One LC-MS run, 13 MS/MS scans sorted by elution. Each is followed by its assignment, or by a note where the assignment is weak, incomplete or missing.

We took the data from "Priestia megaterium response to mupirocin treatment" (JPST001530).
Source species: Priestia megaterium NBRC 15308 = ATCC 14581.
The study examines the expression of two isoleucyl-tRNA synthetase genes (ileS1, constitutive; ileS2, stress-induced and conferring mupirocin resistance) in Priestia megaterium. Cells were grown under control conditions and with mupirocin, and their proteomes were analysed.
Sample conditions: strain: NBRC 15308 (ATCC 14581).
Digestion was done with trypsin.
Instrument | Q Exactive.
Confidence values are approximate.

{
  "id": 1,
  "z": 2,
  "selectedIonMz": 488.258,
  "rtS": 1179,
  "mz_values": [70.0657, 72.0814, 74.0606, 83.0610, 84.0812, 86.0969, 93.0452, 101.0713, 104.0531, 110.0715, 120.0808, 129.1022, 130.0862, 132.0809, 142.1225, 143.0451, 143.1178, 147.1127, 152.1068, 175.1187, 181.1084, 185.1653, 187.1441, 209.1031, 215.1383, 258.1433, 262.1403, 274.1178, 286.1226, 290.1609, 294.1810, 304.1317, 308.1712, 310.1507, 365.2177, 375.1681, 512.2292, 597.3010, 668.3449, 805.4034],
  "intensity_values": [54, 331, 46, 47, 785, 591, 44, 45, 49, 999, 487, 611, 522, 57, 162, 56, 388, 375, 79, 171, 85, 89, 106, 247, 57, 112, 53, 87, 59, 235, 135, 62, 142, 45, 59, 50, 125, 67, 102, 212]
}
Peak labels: imm V 72.0814, imm T 74.0606, imm K-17 84.0812, imm M 104.0531, imm H 110.0715, imm F 120.0808, y1-18 129.1022, y1-17 130.0862, a2 143.1178, y1 147.1127, internal HA-28 181.1084, internal HA 209.1031, internal ATM-18 286.1226, b3-18 290.1609, y2 294.1810, internal ATM 304.1317, b3 308.1712, internal HAT 310.1507, y3 365.2177, internal ATMA 375.1681, y5 597.3010, y6 668.3449, y7 805.4034
Best candidate: AVHATMAFK
Conf.: very strong
Other contenders: nothing close
Modifications: none; Elemental formula: C44H70N12O11S; Calculated monoisotopic mass: 974.5008 Da; Protein match: Glycerol kinase (glpK, A0A0B6AVH6); Organism: Priestia megaterium

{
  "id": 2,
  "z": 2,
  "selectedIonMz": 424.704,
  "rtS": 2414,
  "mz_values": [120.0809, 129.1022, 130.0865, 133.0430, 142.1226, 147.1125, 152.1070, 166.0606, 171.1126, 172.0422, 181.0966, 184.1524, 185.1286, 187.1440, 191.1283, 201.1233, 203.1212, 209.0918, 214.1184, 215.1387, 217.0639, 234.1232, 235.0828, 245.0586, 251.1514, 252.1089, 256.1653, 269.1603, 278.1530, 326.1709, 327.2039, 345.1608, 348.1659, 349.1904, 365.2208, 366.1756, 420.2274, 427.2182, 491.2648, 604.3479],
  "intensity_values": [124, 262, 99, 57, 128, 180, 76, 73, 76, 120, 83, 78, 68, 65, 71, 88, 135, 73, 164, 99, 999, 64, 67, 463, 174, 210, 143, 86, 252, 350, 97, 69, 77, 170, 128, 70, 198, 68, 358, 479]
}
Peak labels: y1-18 129.1022, y1-17 130.0865, y1 147.1125, a2 201.1233
Best candidate: EVKDDDK
Conf.: weak
Other contenders: nothing close

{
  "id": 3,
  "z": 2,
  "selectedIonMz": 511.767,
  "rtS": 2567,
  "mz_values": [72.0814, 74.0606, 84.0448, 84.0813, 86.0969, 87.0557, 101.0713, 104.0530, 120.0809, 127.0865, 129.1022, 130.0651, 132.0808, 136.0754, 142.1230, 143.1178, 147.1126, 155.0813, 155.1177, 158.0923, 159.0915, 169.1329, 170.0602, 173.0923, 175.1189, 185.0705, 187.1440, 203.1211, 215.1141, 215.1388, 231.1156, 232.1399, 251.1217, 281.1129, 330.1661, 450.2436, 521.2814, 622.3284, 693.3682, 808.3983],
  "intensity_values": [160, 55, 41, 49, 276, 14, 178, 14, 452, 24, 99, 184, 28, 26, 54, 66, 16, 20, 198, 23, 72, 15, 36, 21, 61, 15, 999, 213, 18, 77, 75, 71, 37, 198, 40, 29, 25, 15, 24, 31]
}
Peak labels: a1 74.0606, imm L/I 86.0969, imm F 120.0809, internal AT-18 155.0813, y1-17 158.0923, internal AT 173.0923, y1 175.1189, a2 187.1440, y2-17 215.1141, b2 215.1388, y2 232.1399, b3 330.1661, y4 450.2436, y5 521.2814, y6 622.3284, y7 693.3682, y8 808.3983
Best candidate: TIDATAAFGR
Conf.: very strong
Other contenders: nothing close
Modifications: none; Elemental formula: C44H71N13O15; Calculated monoisotopic mass: 1021.5193 Da; Protein match: DinB family protein (BG04_5567, A0A0B6A7Q6); Organism: Priestia megaterium

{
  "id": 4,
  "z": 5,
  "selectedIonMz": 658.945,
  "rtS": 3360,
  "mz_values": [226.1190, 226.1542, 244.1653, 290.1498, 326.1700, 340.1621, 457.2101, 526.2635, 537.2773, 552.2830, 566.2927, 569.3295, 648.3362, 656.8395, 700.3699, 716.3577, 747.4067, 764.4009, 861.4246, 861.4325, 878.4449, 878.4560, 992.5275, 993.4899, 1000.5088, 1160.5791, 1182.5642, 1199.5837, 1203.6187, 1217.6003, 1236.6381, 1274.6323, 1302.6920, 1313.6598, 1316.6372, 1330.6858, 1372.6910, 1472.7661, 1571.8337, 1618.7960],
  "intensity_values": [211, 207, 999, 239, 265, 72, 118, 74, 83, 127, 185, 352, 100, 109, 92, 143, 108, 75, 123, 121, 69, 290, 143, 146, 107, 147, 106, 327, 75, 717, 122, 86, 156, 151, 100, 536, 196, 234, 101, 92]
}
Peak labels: internal PQ 226.1190, y2-18 226.1542, y2 244.1653, internal PLD 326.1700, internal NPQ 340.1621, internal MPLD 457.2101, internal PSQVN 526.2635, b5 537.2773, b10^2+ 552.2830, y5 569.3295, b13-18^2+ 656.8395, y6 700.3699, b7 764.4009, b8-17 861.4246, b8 878.4449, y9 1000.5088, b11 1160.5791, b12-18 1199.5837, b12 1217.6003, y11 1236.6381, a13 1302.6920, b13-17 1313.6598, b13 1330.6858
Best candidate: HSKPSQVNPQGGIVSQEAPIHVSNVMPLDPK
Conf.: strong
Other contenders: nothing close
Modifications: none; Elemental formula: C143H232N42O45S; Calculated monoisotopic mass: 3289.6877 Da; Protein match: Large ribosomal subunit protein uL24 (rplX, A0A0B6AC65); Organism: Priestia megaterium

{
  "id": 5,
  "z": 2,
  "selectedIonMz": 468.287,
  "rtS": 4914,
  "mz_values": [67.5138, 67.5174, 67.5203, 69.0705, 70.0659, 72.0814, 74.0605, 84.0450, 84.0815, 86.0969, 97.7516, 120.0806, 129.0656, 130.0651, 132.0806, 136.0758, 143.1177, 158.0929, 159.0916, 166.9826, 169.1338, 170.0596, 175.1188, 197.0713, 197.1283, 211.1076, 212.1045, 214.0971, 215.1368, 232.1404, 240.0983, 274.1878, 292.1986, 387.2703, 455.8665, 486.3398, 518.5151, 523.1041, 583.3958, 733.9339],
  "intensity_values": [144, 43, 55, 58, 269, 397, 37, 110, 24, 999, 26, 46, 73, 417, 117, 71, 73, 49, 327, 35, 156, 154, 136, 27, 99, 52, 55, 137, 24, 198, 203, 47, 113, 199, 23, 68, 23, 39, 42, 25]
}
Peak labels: imm P 70.0659, imm V 72.0814, a1 84.0450, imm L/I 86.0969, y1-17 158.0929, internal PV-28 169.1338, y1 175.1188, internal PV 197.1283, a2 212.1045, b2 240.0983, y2 274.1878, y5^2+ 292.1986, y3 387.2703, y4 486.3398, y5 583.3958
Best candidate: (-17.03)-QQIPVLVR
Conf.: very strong
Other contenders: nothing close
Modifications: cyclisation to pyroglutamate on the N-terminus; Elemental formula: C43H74N12O11; Calculated monoisotopic mass: 934.5600 Da; Protein match: Uncharacterized protein (BG04_869, A0A0B6ATW5); Organism: Priestia megaterium

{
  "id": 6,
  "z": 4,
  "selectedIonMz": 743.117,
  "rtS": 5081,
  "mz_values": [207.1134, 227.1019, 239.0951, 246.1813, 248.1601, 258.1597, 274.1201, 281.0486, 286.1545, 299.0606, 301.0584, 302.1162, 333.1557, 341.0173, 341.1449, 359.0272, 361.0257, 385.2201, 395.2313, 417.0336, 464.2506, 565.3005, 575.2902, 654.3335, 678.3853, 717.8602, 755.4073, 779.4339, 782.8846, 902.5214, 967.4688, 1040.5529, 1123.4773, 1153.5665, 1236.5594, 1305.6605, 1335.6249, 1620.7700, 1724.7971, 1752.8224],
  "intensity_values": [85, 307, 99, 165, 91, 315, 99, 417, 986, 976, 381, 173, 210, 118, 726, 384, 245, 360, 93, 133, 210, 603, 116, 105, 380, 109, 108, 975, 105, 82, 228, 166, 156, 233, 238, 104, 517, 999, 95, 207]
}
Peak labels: internal PE 227.1019, y2 246.1813, a2 258.1597, b2 286.1545, internal PEN 341.1449, b3 385.2201, y4 464.2506, y5 565.3005, y6 678.3853, b12^2+ 717.8602, y7 779.4339, b9 1040.5529, y22^2+ 1236.5594, b11 1305.6605, b14 1620.7700
Best candidate: VWVIGVDRDQHEEGMPENVTLTSMVK
Conf.: strong
Other contenders: nothing close
Modifications: none; Elemental formula: C128H205N35O42S2; Calculated monoisotopic mass: 2968.4423 Da; Protein match: Basic membrane family protein (BG04_1048, A0A0B6AST6); Organism: Priestia megaterium

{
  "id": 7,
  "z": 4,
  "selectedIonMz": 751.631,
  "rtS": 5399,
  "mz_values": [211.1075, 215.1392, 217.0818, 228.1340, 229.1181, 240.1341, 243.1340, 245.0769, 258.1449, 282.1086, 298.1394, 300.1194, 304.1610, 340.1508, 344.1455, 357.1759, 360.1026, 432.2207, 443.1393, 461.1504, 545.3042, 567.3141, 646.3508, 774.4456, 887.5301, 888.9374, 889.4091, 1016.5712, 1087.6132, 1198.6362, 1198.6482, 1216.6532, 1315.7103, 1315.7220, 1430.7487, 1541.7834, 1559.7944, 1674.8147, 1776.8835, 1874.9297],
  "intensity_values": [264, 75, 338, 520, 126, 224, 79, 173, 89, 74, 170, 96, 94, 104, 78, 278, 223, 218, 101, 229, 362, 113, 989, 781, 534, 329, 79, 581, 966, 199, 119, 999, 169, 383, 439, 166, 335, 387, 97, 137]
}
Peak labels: b2-17 211.1075, internal TL 215.1392, internal DT 217.0818, b2 228.1340, internal EV 229.1181, internal EK-18 240.1341, internal LE 243.1340, internal DE 245.0769, internal EK 258.1449, y2 304.1610, b3-17 340.1508, internal EDV 344.1455, b3 357.1759, internal DED 360.1026, y3 432.2207, internal TDED 461.1504, y4 545.3042, y5 646.3508, y6 774.4456, y7 887.5301, y8 1016.5712, y9 1087.6132, y10-18 1198.6482, y10 1216.6532, y11 1315.7220, y12 1430.7487, y13-18 1541.7834, y13 1559.7944, y14 1674.8147, y16 1874.9297
Best candidate: NLEVEKVDTTVTDEDVEAELKTLQER
Conf.: very strong
Other contenders: nothing close
Modifications: none; Elemental formula: C126H211N33O51; Calculated monoisotopic mass: 3002.4932 Da; Protein match: Trigger factor (tig, A0A0B6AMQ8); Organism: Priestia megaterium

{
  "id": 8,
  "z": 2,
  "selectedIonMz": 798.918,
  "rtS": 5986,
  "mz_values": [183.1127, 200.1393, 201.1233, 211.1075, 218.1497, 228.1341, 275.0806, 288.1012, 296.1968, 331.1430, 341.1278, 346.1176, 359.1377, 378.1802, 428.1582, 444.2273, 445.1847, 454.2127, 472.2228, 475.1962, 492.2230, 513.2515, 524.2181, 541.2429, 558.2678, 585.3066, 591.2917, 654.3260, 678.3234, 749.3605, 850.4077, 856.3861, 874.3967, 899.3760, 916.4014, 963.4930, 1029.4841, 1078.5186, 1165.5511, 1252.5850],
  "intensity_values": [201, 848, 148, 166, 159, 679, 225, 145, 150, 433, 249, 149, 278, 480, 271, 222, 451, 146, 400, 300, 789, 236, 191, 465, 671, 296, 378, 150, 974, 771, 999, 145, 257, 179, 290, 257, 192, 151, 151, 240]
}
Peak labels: no ion series assigned
Best candidate: TALGNFLFSGDDVLK
Conf.: weak
Other contenders: nothing close

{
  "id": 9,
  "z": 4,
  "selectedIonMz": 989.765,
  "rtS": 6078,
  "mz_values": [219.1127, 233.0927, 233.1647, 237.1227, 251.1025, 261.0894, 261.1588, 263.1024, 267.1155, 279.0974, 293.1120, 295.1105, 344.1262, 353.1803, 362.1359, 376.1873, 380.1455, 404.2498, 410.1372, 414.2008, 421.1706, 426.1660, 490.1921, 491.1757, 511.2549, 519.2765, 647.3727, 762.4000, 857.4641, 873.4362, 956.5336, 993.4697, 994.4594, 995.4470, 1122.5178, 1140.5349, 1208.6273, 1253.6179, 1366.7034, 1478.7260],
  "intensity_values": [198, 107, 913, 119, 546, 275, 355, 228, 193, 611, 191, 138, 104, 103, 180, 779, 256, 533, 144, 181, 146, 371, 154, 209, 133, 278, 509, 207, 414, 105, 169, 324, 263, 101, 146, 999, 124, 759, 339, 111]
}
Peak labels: y8 857.4641, y9 956.5336, y11 1208.6273
Best candidate: IPYNDIPEFPVSTVEGHAGQLVIGTIHDVPVVAMQGR
Conf.: weak
Other contenders: nothing close
Apparently also in the isolation window: IFDYMETYDYEQLLFCQDKDSGLK (3+, m/z 988.78): b2 261.1588, b3 376.1873, y4 404.2498, y5 519.2765, y6 647.3727, y7 762.4000, y9 993.4697, y10 1140.5349, y11 1253.6179, y12 1366.7034

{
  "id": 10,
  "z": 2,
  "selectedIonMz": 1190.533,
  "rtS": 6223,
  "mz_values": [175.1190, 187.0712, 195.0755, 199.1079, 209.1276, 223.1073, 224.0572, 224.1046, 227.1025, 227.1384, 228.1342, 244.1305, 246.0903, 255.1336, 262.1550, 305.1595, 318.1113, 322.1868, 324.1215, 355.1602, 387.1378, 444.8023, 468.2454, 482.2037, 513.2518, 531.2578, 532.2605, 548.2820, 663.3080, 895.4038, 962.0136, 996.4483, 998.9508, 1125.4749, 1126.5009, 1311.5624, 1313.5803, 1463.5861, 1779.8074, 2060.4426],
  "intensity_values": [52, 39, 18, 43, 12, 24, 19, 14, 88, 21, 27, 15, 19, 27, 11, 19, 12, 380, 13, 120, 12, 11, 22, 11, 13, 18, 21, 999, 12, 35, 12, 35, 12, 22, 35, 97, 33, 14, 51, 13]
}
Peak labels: y1 175.1190, internal GE 187.0712, internal PE-28 199.1079, internal PE 227.1025, b3 228.1342, internal MN 246.0903, y2-17 305.1595, internal GEM 318.1113, y2 322.1868, internal PEQ 355.1602, internal PEQL 468.2454, y4-17 531.2578, y4 548.2820, y5 663.3080, y7 895.4038, y8 996.4483, y10 1311.5624
Best candidate: GLGEMNPEQLWETTMDPEFR
Conf.: strong
Other contenders: nothing close
Modifications: none; Elemental formula: C103H154N26O35S2; Calculated monoisotopic mass: 2379.0511 Da; Protein match: DNA gyrase subunit B (gyrB, A0A0B6AXD7); Organism: Priestia megaterium

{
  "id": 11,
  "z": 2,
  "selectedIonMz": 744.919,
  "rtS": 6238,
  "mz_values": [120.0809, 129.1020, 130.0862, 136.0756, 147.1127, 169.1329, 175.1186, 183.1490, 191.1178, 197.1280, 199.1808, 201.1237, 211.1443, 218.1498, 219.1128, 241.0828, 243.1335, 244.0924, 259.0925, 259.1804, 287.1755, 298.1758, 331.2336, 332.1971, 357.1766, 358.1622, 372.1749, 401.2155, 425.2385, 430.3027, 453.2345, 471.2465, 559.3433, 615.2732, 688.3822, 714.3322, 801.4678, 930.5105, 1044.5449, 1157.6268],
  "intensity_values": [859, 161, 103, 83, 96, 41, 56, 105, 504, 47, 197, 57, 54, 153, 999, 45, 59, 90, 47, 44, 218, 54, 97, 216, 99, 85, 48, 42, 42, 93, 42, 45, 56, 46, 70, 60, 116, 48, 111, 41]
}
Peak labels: imm F 120.0809, y1-18 129.1020, y1-17 130.0862, y1 147.1127, a2 191.1178, y2-17 201.1237, y2 218.1498, b2 219.1128, internal EE-18 241.0828, internal EL 243.1335, internal NE 244.0924, internal EE 259.0925, y3 331.2336, b3 332.1971, internal INE 357.1766, internal EEV 358.1622, internal ELE 372.1749, y4 430.3027, internal LEEV 471.2465, y5 559.3433, y6 688.3822, y7 801.4678, y9 1044.5449, y10 1157.6268
Best candidate: FAIINELEEVIAK
Conf.: very strong
Other contenders: nothing close
Modifications: none; Elemental formula: C69H113N15O21; Calculated monoisotopic mass: 1487.8235 Da; Protein match: Histidine biosynthesis bifunctional protein HisIE (hisE, A0A0B6ATR5); Organism: Priestia megaterium

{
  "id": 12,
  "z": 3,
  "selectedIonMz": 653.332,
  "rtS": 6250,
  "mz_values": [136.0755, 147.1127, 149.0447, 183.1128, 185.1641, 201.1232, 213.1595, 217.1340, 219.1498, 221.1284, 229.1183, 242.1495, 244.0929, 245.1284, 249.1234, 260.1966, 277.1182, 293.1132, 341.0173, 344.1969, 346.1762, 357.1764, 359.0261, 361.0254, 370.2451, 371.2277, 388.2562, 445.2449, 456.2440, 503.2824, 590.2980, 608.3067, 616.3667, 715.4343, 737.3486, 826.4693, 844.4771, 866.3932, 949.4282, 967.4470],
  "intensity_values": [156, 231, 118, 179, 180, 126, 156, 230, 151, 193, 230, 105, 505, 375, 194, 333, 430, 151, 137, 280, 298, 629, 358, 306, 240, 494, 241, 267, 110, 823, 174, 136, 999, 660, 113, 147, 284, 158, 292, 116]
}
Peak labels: imm Y 136.0755, y1 147.1127, internal VL-28 185.1641, internal EV-28 201.1232, internal VL 213.1595, internal PF-28 217.1340, internal TF-28 221.1284, internal EV 229.1183, internal QL 242.1495, internal DQ 244.0929, internal PF 245.1284, internal TF 249.1234, y2 260.1966, internal FE 277.1182, internal YE 293.1132, internal PFV 344.1969, b3 346.1762, internal LDQ 357.1764, y3-18 370.2451, y3-17 371.2277, y3 388.2562, b4 445.2449, internal VLDQ 456.2440, y4 503.2824, b5-18 590.2980, b5 608.3067, y5 616.3667, y6 715.4343, b6 737.3486, y7-18 826.4693, y7 844.4771, b7 866.3932, b8-18 949.4282, b8 967.4470
Best candidate: TPFVYEETFEVLDQLK
Conf.: very strong
Other contenders: nothing close
Modifications: none; Elemental formula: C92H136N18O29; Calculated monoisotopic mass: 1956.9721 Da; Protein match: Phosphoserine phosphatase (BG04_4975, A0A0B6AD39); Organism: Priestia megaterium

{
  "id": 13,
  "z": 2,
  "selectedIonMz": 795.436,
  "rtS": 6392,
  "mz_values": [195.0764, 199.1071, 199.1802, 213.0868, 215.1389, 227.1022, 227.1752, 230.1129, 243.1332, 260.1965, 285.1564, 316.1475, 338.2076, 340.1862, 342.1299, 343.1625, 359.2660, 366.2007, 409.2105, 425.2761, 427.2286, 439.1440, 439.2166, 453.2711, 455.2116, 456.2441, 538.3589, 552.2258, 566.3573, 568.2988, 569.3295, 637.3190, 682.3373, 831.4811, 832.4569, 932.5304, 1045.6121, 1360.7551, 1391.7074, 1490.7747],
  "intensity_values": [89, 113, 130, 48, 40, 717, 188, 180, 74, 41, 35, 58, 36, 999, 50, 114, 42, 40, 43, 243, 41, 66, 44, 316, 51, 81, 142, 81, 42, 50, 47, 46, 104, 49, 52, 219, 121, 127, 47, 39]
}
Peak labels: b2-17 213.0868, b2 230.1129, y2 260.1965, y3 359.2660, y7 831.4811, y8 932.5304, y9 1045.6121, y12 1360.7551
Best candidate: TQSDLITTLEEVLK
Conf.: strong
Other contenders: nothing close
Modifications: none; Elemental formula: C69H120N16O26; Calculated monoisotopic mass: 1588.8560 Da; Protein match: Toxic anion resistance family protein (BG04_4328, A0A0B6ANE9); Organism: Priestia megaterium